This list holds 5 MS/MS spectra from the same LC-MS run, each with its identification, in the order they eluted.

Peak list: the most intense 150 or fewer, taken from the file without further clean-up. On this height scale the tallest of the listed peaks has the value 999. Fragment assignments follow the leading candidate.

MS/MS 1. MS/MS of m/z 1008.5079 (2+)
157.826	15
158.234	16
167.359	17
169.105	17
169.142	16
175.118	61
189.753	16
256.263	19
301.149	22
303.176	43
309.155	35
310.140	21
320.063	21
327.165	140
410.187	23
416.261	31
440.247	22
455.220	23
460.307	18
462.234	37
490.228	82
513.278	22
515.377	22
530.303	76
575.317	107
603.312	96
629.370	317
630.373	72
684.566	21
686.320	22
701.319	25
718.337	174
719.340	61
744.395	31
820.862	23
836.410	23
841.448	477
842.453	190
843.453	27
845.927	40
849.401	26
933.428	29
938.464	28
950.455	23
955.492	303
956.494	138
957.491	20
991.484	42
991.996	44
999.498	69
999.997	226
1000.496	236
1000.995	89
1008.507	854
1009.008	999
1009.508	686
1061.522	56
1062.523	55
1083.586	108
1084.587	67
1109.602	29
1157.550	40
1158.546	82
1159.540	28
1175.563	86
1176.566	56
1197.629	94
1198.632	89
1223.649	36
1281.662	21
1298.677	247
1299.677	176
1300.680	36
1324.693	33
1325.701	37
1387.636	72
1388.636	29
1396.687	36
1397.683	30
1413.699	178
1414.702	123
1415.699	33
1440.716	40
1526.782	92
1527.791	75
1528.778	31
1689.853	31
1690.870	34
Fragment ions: [(175.118, "y1 +R"), (303.176, "y3 +GA"), (416.261, "y4 +L"), (530.303, "y5 +N"), (629.370, "y6 +V"), (744.395, "y7 +D"), (841.448, "y8 +P"), (955.492, "y9 +N"), (1083.586, "y10 +K"), (1197.629, "y11 +N"), (1298.677, "y12 +T"), (1413.699, "y13 +D"), (1526.782, "y14 +L"), (1689.853, "y15 +Y"), (327.165, "b3 +[+26.0157]-KGD"), (490.228, "b4 +Y"), (603.312, "b5 +L"), (718.337, "b6 +D"), (933.428, "b8 +TN"), (1061.522, "b9 +K"), (1175.563, "b10 +N"), (1387.636, "b12 +PD"), (513.278, "y5-NH3"), (938.464, "y9-NH3"), (1396.687, "y13-NH3"), (309.155, "b3-H2O"), (310.140, "b3-NH3"), (1157.550, "b10-H2O"), (1158.546, "b10-NH3"), (462.234, "a4"), (575.317, "a5"), (999.498, "p-H2O++"), (999.997, "p-NH3++"), (1008.507, "p++"), (455.220, "internal-KNPD"), (630.373, "y6 isotope"), (719.340, "b6 isotope"), (842.453, "y8 isotope"), (843.453, "y8 2nd isotope"), (956.494, "y9 isotope"), (957.491, "y9 2nd isotope"), (1000.496, "p-NH3++ isotope"), (1000.995, "p-NH3++ 2nd isotope"), (1009.008, "p++ isotope"), (1009.508, "p++ 2nd isotope"), (1062.523, "b9 isotope"), (1084.587, "y10 isotope"), (1159.540, "b10-NH3 isotope"), (1176.566, "b10 isotope"), (1198.632, "y11 isotope"), (1299.677, "y12 isotope"), (1300.680, "y12 2nd isotope"), (1388.636, "b12 isotope"), (1397.683, "y13-NH3 isotope"), (1414.702, "y13 isotope"), (1415.699, "y13 2nd isotope"), (1527.791, "y14 isotope"), (1690.870, "y15 isotope")]
Likeliest peptide: [+26.0157]-KGDYLDTNKNPDVNLGAR
Confidence: 90%

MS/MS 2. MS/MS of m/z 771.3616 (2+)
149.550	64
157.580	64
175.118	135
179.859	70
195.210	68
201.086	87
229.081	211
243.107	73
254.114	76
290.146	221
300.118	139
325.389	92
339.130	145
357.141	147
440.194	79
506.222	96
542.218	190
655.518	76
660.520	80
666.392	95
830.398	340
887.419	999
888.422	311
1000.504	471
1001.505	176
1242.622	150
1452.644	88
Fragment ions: [(175.118, "y1 +R"), (290.146, "y2 +D"), (506.222, "y4 +TD"), (830.398, "y7 +PNL"), (887.419, "y8 +G"), (1000.504, "y9 +I"), (229.081, "b2 +[+42.0106]-AD"), (300.118, "b3 +A"), (357.141, "b4 +G"), (542.218, "b6 +GQ"), (339.130, "b4-H2O"), (201.086, "a2"), (243.107, "internal-GGQ"), (888.422, "y8 isotope"), (1001.505, "y9 isotope")]
Likeliest peptide: [+42.0106]-ADAGGQIGPNLTDDR
Confidence: 90%

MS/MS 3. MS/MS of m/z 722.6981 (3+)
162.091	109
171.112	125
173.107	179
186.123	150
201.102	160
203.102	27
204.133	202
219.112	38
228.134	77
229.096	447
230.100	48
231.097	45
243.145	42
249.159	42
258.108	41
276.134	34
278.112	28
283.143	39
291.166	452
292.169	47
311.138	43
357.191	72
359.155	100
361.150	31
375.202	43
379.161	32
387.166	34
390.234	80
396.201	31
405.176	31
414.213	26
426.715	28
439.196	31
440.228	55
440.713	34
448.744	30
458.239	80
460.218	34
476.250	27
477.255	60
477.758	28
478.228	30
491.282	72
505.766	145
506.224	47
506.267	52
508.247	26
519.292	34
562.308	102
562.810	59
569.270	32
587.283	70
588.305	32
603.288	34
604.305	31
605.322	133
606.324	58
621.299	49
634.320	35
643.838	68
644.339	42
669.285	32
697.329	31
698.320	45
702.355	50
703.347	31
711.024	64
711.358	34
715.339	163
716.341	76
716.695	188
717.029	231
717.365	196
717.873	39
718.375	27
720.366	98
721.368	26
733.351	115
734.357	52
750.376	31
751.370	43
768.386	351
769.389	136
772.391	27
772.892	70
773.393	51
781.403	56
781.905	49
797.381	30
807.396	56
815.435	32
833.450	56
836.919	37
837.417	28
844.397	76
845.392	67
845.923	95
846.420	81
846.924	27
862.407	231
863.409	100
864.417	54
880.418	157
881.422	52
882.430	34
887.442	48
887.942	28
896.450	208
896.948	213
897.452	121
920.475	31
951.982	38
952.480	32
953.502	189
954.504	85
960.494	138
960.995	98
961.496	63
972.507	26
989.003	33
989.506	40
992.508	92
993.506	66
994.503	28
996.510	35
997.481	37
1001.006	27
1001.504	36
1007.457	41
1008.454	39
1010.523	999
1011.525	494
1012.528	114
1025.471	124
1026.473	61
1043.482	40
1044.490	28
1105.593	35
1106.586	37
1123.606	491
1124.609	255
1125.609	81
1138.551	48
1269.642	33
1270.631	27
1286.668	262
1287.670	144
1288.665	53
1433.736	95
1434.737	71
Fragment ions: [(204.133, "y2 +GK"), (291.166, "y3 +S"), (390.234, "y4 +V"), (491.282, "y5 +T"), (605.322, "y6 +N"), (768.386, "y7 +Y"), (448.744, "y8++ +K"), (953.502, "y9 +G"), (477.255, "y9++"), (1010.523, "y10 +G"), (505.766, "y10++"), (1123.606, "y11 +L"), (562.308, "y11++"), (1286.668, "y12 +Y"), (643.838, "y12++"), (1433.736, "y13 +F"), (781.403, "y14++ +Q"), (845.923, "y15++ +E"), (896.450, "y16++ +T"), (960.494, "y17++ +K"), (989.003, "y18++ +G"), (375.202, "b3 +[+42.0106]-FGK"), (476.250, "b4 +T"), (733.351, "b6 +EQ"), (880.418, "b7 +F"), (440.713, "b7++"), (1043.482, "b8 +Y"), (186.123, "y2-H2O"), (750.376, "y7-H2O"), (440.228, "y8-NH3++"), (992.508, "y10-H2O"), (1105.593, "y11-H2O"), (1106.586, "y11-NH3"), (1269.642, "y12-NH3"), (772.892, "y14-NH3++"), (836.919, "y15-H2O++"), (887.442, "y16-H2O++"), (951.982, "y17-NH3++"), (229.096, "b2-H2O"), (357.191, "b3-H2O"), (458.239, "b4-H2O"), (587.283, "b5-H2O"), (715.339, "b6-H2O"), (862.407, "b7-H2O"), (1025.471, "b8-H2O"), (1138.551, "b9-H2O"), (162.091, "a1"), (219.112, "a2"), (716.695, "p-H2O+++"), (171.112, "internal-LG"), (203.102, "internal-TE-CO"), (228.134, "internal-LGG"), (231.097, "internal-TE"), (243.145, "internal-GGK"), (258.108, "internal-EQ"), (276.134, "internal-QF"), (278.112, "internal-YN"), (283.143, "internal-FY-CO"), (311.138, "internal-FY"), (359.155, "internal-TEQ"), (361.150, "internal-YNT-H2O"), (379.161, "internal-YNT"), (387.166, "internal-EQF-H2O"), (405.176, "internal-EQF"), (439.196, "internal-QFY"), (478.228, "internal-YNTV"), (506.224, "internal-TEQF"), (230.100, "b2-H2O isotope"), (292.169, "y3 isotope"), (477.758, "y9++ isotope"), (506.267, "y10++ isotope"), (562.810, "y11++ isotope"), (606.324, "y6 isotope"), (644.339, "y12++ isotope"), (716.341, "b6-H2O isotope"), (717.029, "p-H2O+++ isotope"), (717.365, "p-H2O+++ 2nd isotope"), (734.357, "b6 isotope"), (769.389, "y7 isotope"), (773.393, "y14-NH3++ isotope"), (781.905, "y14++ isotope"), (837.417, "y15-H2O++ isotope"), (846.420, "y15++ isotope"), (846.924, "y15++ 2nd isotope"), (863.409, "b7-H2O isotope"), (864.417, "b7-H2O 2nd isotope"), (881.422, "b7 isotope"), (882.430, "b7 2nd isotope"), (887.942, "y16-H2O++ isotope"), (896.948, "y16++ isotope"), (897.452, "y16++ 2nd isotope"), (952.480, "y17-NH3++ isotope"), (954.504, "y9 isotope"), (960.995, "y17++ isotope"), (961.496, "y17++ 2nd isotope"), (989.506, "y18++ isotope"), (993.506, "y10-H2O isotope"), (994.503, "y10-H2O 2nd isotope"), (1011.525, "y10 isotope"), (1012.528, "y10 2nd isotope"), (1026.473, "b8-H2O isotope"), (1044.490, "b8 isotope"), (1124.609, "y11 isotope"), (1125.609, "y11 2nd isotope"), (1287.670, "y12 isotope"), (1288.665, "y12 2nd isotope"), (1434.737, "y13 isotope")]
Likeliest peptide: [+42.0106]-FGKTEQFYLGGKYNTVSGK
Confidence: 85%

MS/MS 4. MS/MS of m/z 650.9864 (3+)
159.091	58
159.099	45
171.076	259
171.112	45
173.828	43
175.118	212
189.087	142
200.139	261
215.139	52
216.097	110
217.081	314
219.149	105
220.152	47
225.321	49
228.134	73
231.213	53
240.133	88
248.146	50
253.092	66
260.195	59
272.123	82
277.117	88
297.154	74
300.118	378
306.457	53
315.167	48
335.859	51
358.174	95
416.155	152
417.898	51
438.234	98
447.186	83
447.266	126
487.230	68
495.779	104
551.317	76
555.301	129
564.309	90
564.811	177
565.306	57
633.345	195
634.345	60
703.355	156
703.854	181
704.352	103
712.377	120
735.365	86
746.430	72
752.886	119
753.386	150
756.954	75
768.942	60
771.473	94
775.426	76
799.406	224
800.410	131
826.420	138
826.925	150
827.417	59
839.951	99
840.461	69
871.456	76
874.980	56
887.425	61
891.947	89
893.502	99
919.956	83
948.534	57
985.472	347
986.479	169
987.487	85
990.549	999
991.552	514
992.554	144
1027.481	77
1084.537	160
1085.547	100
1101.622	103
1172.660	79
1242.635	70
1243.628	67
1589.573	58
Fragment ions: [(175.118, "y1 +R"), (447.266, "y4 +GSK"), (633.345, "y5 +W"), (746.430, "y6 +L"), (893.502, "y7 +F"), (990.549, "y8 +P"), (495.779, "y8++"), (564.309, "y9++ +H"), (1242.635, "y10 +D"), (703.355, "y11++ +Y"), (752.886, "y12++ +V"), (826.420, "y13++ +F"), (171.076, "b2 +[+42.0106]-AG"), (300.118, "b3 +E"), (447.186, "b4 +F"), (555.301, "y9-H2O++"), (272.123, "a3"), (253.092, "internal-DH"), (277.117, "internal-EF"), (416.155, "internal-YDH"), (159.091, "immonium W"), (634.345, "y5 isotope"), (703.854, "y11++ isotope"), (704.352, "y11++ 2nd isotope"), (753.386, "y12++ isotope"), (826.925, "y13++ isotope"), (991.552, "y8 isotope"), (992.554, "y8 2nd isotope"), (1243.628, "y10 isotope")]
Likeliest peptide: [+42.0106]-AGEFVYDHPFLWGSKR
Confidence: 85%

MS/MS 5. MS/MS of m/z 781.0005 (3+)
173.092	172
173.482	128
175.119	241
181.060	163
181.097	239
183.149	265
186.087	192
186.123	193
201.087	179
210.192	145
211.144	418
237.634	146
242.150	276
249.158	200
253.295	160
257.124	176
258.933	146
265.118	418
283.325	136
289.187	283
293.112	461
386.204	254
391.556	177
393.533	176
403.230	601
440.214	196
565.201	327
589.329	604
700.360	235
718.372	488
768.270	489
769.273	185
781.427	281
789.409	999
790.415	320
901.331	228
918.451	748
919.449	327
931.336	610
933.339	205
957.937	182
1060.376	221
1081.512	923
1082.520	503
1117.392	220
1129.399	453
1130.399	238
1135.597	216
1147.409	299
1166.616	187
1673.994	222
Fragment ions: [(289.187, "y3 +AAK"), (403.230, "y4 +N"), (589.329, "y6 +SV"), (718.372, "y7 +E"), (789.409, "y8 +A"), (918.451, "y9 +E"), (1081.512, "y10 +Y"), (242.150, "b2 +IQ"), (768.270, "b7"), (931.336, "b8 +Y"), (1060.376, "b9 +E"), (1147.409, "b10 +S"), (386.204, "y4-NH3"), (700.360, "y7-H2O"), (1129.399, "b10-H2O"), (173.092, "internal-EA-CO"), (186.087, "internal-NA"), (201.087, "internal-EA"), (257.124, "internal-NAA"), (265.118, "internal-YE-CO"), (293.112, "internal-YE"), (769.273, "b7 isotope"), (790.415, "y8 isotope"), (919.449, "y9 isotope"), (1082.520, "y10 isotope"), (1130.399, "b10-H2O isotope")]
Likeliest peptide: IQSSIDAYESLYEAESVNAAK, carrying an iron(III) ion in place of three protons (+52.911 Da) at an undetermined site
Confidence: 90%

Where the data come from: The sample was sourced from Flavobacterium johnsoniae UW101. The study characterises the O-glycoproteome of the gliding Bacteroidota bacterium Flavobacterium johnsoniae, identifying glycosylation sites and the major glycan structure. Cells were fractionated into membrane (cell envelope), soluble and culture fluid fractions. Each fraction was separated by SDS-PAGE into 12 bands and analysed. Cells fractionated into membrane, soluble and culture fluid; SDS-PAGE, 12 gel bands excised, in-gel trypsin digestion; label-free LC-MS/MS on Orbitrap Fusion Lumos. Recorded for this sample: strain: UW101; extract: SDS-PAGE gel bands, trypsin digest. The digest was prepared with trypsin. Instrument for these spectra: Orbitrap Fusion Lumos.